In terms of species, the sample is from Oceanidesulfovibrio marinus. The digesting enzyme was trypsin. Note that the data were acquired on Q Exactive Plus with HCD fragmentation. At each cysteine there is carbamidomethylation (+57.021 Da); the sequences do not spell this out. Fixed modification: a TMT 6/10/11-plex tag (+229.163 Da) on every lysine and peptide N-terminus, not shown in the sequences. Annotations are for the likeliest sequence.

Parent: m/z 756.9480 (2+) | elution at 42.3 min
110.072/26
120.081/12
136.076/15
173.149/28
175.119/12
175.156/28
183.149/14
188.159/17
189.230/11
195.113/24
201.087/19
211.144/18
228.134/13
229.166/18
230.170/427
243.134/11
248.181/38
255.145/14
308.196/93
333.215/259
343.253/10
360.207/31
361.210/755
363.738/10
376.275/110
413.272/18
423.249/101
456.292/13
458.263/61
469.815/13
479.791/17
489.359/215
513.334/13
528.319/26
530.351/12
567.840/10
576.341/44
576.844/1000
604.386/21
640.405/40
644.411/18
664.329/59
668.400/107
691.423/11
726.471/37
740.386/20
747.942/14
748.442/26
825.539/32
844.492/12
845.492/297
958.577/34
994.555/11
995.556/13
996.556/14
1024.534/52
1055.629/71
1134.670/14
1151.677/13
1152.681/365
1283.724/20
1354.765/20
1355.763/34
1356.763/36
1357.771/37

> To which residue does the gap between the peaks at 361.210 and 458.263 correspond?
The observed gap, 97.053, agrees with the residue mass of proline (P), 97.053.

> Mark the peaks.
376.28 y1, 489.36 y2, 604.39 y3, 691.42 y4, 748.44 y5, 845.49 y6, 423.25 y6^2, 958.58 y7, 479.79 y7^2, 1055.63 y8, 528.32 y8^2, 1152.68 y9, 576.84 y9^2, 361.21 b1, 458.26 b2, 668.40 b4, 1024.53 b8, 1134.67 y9-18, 567.84 y9-18^2, 333.22 a1, 640.41 a4, 747.94 precursor-18^2, 183.15 internal PL-28, 195.11 internal PP, 211.14 internal PL, 308.20 internal PPL, 230.17 tag ion

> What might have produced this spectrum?
MPPLPGSDLK
Reliability: very high, 99%